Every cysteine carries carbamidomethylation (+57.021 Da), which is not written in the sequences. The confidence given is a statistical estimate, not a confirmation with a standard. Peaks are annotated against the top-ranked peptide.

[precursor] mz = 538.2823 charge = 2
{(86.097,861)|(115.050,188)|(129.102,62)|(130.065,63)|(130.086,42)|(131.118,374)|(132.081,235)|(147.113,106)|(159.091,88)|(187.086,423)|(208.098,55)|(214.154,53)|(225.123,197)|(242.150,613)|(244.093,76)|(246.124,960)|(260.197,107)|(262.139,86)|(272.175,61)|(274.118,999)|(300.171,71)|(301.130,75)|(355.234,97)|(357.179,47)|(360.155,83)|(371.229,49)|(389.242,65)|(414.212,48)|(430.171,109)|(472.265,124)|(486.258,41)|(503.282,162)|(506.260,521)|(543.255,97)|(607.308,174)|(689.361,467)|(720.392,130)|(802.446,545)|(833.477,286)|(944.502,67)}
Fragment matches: y1 = 147.113 | y2 = 260.197 | y3 = 389.242 | y4 = 503.282 | y5 = 689.361 | y6 = 802.446 | b2 = 274.118 | y1-H2O = 129.102 | y1-NH3 = 130.086 | y3-H2O = 371.229 | y4-NH3 = 486.258 | a2 = 246.124 | internal NE = 244.093 | internal WI-CO = 272.175 | internal WI = 300.171 | internal WN = 301.130 | internal NEL = 357.179 | internal IWN = 414.212 | internal WNE = 430.171 | internal IWNE = 543.255 | imm(L/I) = 86.097 | imm(W) = 159.091
Top hit: SWIWNELK [99%]
Modified residues: none
Calculated monoisotopic mass: 1074.5498 Da
Mass error: +0.2 ppm
From protein: Electron transfer flavoprotein-ubiquinone oxidoreductase (PSYICH_LOCUS3853, A0A9P0CIP4)
Position in protein: 423-430
Protein's organism: Psylliodes chrysocephalus
Residues whose order the peaks leave open: S1-W2
Apparently also in the isolation window: LQLLTPFDK (2+), giving b2 = 242.150 | y2 = 262.139 | b3 = 355.234 | y4 = 506.260 | y5 = 607.308 | y6 = 720.392 | y7 = 833.477

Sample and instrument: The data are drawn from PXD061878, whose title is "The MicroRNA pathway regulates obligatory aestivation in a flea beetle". The specimen is from Psylliodes chrysocephalus. Proteolytic enzyme: trypsin. Spectra were recorded on Q Exactive using HCD fragmentation.